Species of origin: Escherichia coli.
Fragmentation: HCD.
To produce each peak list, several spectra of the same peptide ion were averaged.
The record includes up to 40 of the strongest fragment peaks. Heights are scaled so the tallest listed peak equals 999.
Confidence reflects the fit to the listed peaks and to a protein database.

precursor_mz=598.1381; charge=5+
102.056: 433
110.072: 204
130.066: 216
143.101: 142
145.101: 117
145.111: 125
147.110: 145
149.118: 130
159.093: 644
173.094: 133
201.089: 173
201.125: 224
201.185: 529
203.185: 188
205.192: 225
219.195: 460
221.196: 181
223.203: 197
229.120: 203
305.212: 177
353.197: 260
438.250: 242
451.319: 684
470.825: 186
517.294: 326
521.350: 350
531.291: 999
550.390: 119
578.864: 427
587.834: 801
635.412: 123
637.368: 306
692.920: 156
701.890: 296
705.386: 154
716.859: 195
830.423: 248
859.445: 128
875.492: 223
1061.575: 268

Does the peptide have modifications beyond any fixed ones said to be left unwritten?
Yes, the peptide carries an iTRAQ 8-plex tag on the N-terminus, deamidation on N3, an iTRAQ 8-plex tag on K17 and an iTRAQ 8-plex tag on K18.

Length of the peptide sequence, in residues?
It contains 18 residues.

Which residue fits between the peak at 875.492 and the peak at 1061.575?
They sit 186.083 apart, and that matches tryptophan (W) (residue mass 186.079).

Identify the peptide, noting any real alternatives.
{"[iTRAQ8plex]-REN[Deamidated]GLWIVEAEDIDTGK[iTRAQ8plex]K[iTRAQ8plex]": "firm"}

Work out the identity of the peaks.
531.29 is b6²⁺ | 587.83 is b7²⁺ | 451.32 is y1 | 159.09 is imm. W | 102.06 is imm. E | 578.86 is y5²⁺ | 521.35 is y4²⁺ | 637.37 is b8²⁺ | 701.89 is b9²⁺ | 1061.58 is b6 | 353.20 is b3²⁺ | 438.25 is b5²⁺ | 201.13 is int VE-CO | 875.49 is b5 | 229.12 is int VE | 470.83 is y3²⁺ | 305.21 is tag ion | 201.09 is int EA | 692.92 is y7²⁺ | 705.39 is b3 | 173.09 is int EA-CO | 859.45 is b12²⁺ | 635.41 is y6²⁺

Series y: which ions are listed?
y1, y3, y4, y5, y6 and y7.